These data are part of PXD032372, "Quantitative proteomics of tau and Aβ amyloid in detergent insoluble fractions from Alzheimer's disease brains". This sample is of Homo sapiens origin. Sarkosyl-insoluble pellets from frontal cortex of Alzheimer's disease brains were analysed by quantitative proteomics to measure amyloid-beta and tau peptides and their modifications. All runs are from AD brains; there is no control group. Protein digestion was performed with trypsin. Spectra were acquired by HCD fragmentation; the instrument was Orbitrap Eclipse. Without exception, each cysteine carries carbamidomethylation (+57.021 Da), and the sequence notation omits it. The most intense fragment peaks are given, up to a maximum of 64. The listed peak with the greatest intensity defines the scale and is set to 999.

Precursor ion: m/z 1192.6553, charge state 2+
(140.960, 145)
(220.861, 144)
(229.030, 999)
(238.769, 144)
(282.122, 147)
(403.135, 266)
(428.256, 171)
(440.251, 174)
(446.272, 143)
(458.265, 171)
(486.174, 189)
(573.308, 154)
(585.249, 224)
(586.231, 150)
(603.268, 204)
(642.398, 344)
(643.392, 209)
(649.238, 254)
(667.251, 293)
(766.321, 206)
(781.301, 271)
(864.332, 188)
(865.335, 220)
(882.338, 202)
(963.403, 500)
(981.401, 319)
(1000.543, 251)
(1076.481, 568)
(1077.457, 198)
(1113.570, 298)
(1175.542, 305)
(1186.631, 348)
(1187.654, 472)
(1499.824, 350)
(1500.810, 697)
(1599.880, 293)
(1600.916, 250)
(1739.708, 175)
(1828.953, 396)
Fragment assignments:
- y4, 446.272
- y6 +PV, 642.398
- y9 +QTE, 1000.543
- y11 +SV, 1186.631
- y14 +AEI, 1499.824
- b5, 458.265
- y4-H2O, 428.256
- b5-H2O, 440.251
Putative peptide: VSSIAVQTVAEISVQTEPVGTIR (90%)
Modified residues: none | Calculated mass: 2383.2959 Da | Source protein: Protein piccolo (PCLO, Q9Y6V0) | Precursor neutral mass: 2383.296 Da | Order not fixed by the main ion series: V1-A5, V6-V9, A10-I12, S13-V14, Q15-E17, P18-V19, G20-R23